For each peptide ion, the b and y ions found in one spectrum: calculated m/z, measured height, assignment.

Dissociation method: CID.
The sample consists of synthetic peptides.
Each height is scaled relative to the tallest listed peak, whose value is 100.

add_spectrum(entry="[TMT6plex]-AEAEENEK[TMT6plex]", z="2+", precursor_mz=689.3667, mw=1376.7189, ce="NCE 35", data=[(301.207, 45, "b1"), (374.706, 2, "y4++"), (376.276, 94, "y1"), (430.250, 96, "b2"), (501.287, 45, "b3"), (505.318, 28, "y2"), (539.267, 2, "y7++"), (619.361, 100, "y3"), (630.330, 96, "b4"), (748.404, 75, "y4"), (759.372, 81, "b5"), (873.415, 25, "b6"), (877.446, 43, "y5"), (948.484, 96, "y6"), (1002.458, 68, "b7"), (1077.526, 47, "y7")])

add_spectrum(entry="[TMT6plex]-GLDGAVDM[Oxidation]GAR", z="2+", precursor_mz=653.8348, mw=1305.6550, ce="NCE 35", data=[(450.213, 55, "y4"), (515.303, 100, "b3"), (792.367, 64, "y8"), (857.457, 91, "b7")])

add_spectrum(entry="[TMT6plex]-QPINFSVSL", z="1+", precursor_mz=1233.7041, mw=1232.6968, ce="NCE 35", data=[(358.229, 15, "b1"), (455.282, 6, "b2"), (568.366, 22, "b3"), (666.346, 2, "y6"), (682.409, 41, "b4"), (829.477, 59, "b5"), (876.483, 28, "y8"), (916.509, 84, "b6"), (1015.577, 100, "b7"), (1102.609, 64, "b8")])

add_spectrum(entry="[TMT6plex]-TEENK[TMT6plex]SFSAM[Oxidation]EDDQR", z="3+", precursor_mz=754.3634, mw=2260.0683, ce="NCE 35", data=[(303.178, 41, "y2"), (418.204, 6, "y3"), (530.806, 3, "b5++"), (574.322, 3, "b6++"), (647.856, 6, "b7++"), (691.372, 6, "b8++"), (726.890, 9, "b9++"), (800.408, 3, "b10++"), (864.929, 3, "b11++"), (922.443, 19, "b12++"), (979.956, 100, "b13++"), (1043.986, 3, "b14++")])

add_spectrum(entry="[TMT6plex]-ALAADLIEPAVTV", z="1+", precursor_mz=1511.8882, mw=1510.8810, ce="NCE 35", data=[(485.328, 5, "b3"), (556.366, 4, "b4"), (671.393, 41, "b5"), (784.477, 34, "b6"), (897.561, 43, "b7"), (1026.603, 100, "b8"), (1027.567, 8, "y10"), (1123.656, 3, "b9"), (1194.693, 12, "b10"), (1293.762, 31, "b11"), (1394.809, 9, "b12")])

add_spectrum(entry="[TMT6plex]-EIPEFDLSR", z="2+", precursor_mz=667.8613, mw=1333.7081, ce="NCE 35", data=[(262.151, 2, "y2"), (359.213, 50, "b1"), (375.235, 70, "y3"), (432.217, 1, "y7++"), (472.297, 58, "b2"), (490.262, 3, "y4"), (569.350, 7, "b3"), (637.330, 37, "y5"), (698.392, 32, "b4"), (766.373, 3, "y6"), (845.461, 9, "b5"), (863.426, 72, "y7"), (960.488, 100, "b6"), (976.510, 26, "y8"), (1073.572, 11, "b7"), (1160.604, 11, "b8")])